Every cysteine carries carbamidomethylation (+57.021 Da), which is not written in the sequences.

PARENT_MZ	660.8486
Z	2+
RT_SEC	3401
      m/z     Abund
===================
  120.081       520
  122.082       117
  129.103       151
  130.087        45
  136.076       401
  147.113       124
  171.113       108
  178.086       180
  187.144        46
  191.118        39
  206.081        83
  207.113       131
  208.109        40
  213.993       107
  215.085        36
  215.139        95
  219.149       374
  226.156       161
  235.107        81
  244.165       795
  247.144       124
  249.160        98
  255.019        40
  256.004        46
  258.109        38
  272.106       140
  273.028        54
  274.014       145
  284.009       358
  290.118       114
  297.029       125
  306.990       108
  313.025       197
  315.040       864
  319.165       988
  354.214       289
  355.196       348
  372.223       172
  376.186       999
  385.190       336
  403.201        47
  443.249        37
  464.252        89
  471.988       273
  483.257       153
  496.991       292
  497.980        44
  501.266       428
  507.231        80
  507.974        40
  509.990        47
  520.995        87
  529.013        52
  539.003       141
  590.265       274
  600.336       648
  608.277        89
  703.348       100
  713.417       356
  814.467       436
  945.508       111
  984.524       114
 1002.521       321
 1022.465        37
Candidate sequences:
1) [Acetyl]-YLGMTLVEQPK (secure)
Mods: acetylation on the N-terminus
Share of listed intensity explained: 63%
Peak labels: [(129.103, "y1-H2O"), (130.087, "y1-NH3"), (136.076, "imm. Y"), (147.113, "y1"), (171.113, "internal-LG"), (178.086, "a1"), (187.144, "internal-TL-CO"), (206.081, "b1"), (215.139, "internal-TL"), (226.156, "y2-H2O"), (244.165, "y2"), (258.109, "internal-EQ"), (272.106, "internal-GMT-H2O"), (290.118, "internal-GMT"), (319.165, "b2"), (354.214, "y3-H2O"), (355.196, "y3-NH3"), (372.223, "y3"), (376.186, "b3"), (403.201, "internal-LGMT"), (443.249, "internal-TLVE"), (464.252, "y8-H2O++"), (483.257, "y4-H2O"), (501.266, "y4"), (507.231, "b4"), (590.265, "b5-H2O"), (600.336, "y5"), (608.277, "b5"), (703.348, "b6-H2O"), (713.417, "y6"), (814.467, "y7"), (945.508, "y8"), (984.524, "y9-H2O"), (1002.521, "y9")]

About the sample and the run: Sample organism: Homo sapiens. Protease for the digest: trypsin. The experiment used HCD for fragmentation.